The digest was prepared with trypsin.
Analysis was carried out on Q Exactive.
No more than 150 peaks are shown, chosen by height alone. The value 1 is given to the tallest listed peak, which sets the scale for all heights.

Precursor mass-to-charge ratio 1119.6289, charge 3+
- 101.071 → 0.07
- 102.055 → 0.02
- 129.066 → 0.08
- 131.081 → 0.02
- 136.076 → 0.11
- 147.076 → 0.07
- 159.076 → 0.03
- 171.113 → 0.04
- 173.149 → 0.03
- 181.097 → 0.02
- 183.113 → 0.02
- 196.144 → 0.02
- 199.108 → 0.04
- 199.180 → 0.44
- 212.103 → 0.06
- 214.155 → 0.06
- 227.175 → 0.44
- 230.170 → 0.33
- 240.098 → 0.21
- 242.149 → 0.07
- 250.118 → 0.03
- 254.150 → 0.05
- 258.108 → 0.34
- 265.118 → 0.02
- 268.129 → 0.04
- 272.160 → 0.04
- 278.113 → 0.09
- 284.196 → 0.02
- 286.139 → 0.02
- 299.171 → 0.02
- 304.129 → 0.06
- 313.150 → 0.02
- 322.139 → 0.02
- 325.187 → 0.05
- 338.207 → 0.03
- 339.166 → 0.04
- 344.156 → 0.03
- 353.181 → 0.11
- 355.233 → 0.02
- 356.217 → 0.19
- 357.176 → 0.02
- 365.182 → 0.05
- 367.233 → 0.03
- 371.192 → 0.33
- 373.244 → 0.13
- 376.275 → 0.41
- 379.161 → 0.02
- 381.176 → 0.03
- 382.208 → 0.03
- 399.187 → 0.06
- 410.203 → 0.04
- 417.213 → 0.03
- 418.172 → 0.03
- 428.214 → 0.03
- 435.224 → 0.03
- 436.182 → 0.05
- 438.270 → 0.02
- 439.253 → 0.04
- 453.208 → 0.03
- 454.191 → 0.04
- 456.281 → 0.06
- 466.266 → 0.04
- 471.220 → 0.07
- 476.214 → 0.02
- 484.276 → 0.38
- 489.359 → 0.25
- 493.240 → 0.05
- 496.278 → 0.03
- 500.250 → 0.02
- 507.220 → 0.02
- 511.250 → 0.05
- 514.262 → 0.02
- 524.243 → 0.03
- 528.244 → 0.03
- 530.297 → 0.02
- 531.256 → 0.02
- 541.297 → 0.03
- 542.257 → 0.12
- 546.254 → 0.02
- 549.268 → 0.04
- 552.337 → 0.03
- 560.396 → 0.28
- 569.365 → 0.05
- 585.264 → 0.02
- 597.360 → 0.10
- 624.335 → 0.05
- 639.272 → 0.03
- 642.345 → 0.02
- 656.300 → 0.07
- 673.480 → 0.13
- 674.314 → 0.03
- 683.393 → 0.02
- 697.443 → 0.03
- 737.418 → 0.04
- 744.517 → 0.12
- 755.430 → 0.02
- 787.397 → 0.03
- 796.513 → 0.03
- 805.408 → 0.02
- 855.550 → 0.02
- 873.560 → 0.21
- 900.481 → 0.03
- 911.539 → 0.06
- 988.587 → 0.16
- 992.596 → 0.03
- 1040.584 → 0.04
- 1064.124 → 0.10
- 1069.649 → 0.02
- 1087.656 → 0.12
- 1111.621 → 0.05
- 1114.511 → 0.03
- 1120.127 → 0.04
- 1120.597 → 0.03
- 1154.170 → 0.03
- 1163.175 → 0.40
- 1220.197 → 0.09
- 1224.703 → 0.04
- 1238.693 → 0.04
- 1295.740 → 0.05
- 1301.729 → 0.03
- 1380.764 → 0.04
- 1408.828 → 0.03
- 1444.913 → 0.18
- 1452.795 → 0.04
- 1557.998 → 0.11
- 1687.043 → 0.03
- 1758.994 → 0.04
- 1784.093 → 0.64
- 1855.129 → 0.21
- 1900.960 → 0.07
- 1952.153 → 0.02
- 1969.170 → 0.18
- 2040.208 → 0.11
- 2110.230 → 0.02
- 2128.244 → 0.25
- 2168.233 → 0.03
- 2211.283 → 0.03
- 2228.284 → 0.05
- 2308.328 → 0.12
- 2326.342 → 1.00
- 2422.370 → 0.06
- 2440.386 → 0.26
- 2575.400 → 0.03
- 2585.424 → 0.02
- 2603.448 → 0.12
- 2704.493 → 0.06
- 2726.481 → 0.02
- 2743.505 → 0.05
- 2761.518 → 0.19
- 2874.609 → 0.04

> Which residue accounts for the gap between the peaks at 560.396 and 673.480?
It works out to 113.084, which fits leucine or isoleucine (L/I) (residue mass 113.084).

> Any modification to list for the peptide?
Yes. The peptide carries the following: a TMT 6/10/11-plex tag on K19 and a TMT 6/10/11-plex tag on K27.

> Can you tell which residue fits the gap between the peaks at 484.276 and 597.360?
A residue mass of 113.084, that of leucine or isoleucine (L/I), matches the observed gap of 113.084.

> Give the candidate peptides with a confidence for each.
IIEQIGTYNPTSANAPEIK[TMT6plex]VDEALALK[TMT6plex], probability 99%

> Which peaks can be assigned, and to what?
[(101.07, "Q immonium"), (102.06, "E immonium"), (131.08, "internal GT-CO"), (136.08, "Y immonium"), (159.08, "internal GT"), (171.11, "internal IG"), (181.10, "internal PT-H2O"), (199.11, "internal PT"), (199.18, "a2"), (212.10, "internal NP"), (214.16, "internal QI-CO"), (227.18, "b2"), (230.17, "intact tag"), (240.10, "internal EQ-H2O"), (242.15, "internal QI"), (250.12, "internal YN-CO"), (254.15, "internal IGT-H2O"), (258.11, "internal EQ"), (265.12, "internal TY"), (268.13, "internal PTS-H2O"), (272.16, "internal IGT"), (278.11, "internal YN"), (286.14, "internal PTS"), (299.17, "internal QIG"), (304.13, "internal GTY-H2O"), (313.15, "internal NPT"), (322.14, "internal GTY"), (338.21, "b3-H2O"), (344.16, "internal SANA"), (353.18, "internal IEQ-H2O"), (356.22, "b3"), (357.18, "internal PTSA"), (371.19, "internal IEQ"), (376.28, "y1"), (379.16, "internal TYN"), (428.21, "internal EQIG"), (435.22, "internal IGTY"), (436.18, "internal GTYN"), (456.28, "a4"), (466.27, "b4-H2O"), (471.22, "internal PTSAN"), (476.21, "internal TYNP"), (484.28, "b4"), (489.36, "y2"), (542.26, "internal PTSANA"), (560.40, "y3"), (569.37, "a5"), (597.36, "b5"), (673.48, "y4"), (697.44, "internal PEIK[TMT6plex]"), (737.42, "b7-H2O"), (744.52, "y5"), (755.43, "b7"), (796.51, "internal PEIK[TMT6plex]V"), (855.55, "y6-H2O"), (873.56, "y6"), (900.48, "b8-H2O"), (911.54, "internal PEIK[TMT6plex]VD"), (988.59, "y7"), (1064.12, "y16^2"), (1069.65, "y8-H2O"), (1087.66, "y8"), (1154.17, "y18-H2O^2"), (1163.18, "y18^2"), (1220.20, "y19^2"), (1301.73, "y20^2"), (1380.76, "y22^2"), (1444.91, "y9"), (1558.00, "y10"), (1687.04, "y11"), (1784.09, "y12"), (1855.13, "y13"), (1952.15, "y14-NH3"), (1969.17, "y14"), (2040.21, "y15"), (2110.23, "y16-NH3"), (2228.28, "y17"), (2308.33, "y18-NH3"), (2422.37, "y19-NH3"), (2585.42, "y20-NH3"), (2743.51, "y22-NH3")]

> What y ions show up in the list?
y1, y2, y3, y4, y5, y6, y7, y8, y9, y10, y11, y12, y13, y14, y15, y16, y17, y18, y19, y20 and y22.

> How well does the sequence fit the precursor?
The computed m/z is 1119.6288; the error is therefore +0.1 ppm.

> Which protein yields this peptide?
Small ribosomal subunit protein bS16 (rpsP, P66439), residues 33 to 59.

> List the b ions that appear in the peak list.
b2, b3, b4, b5 and b7.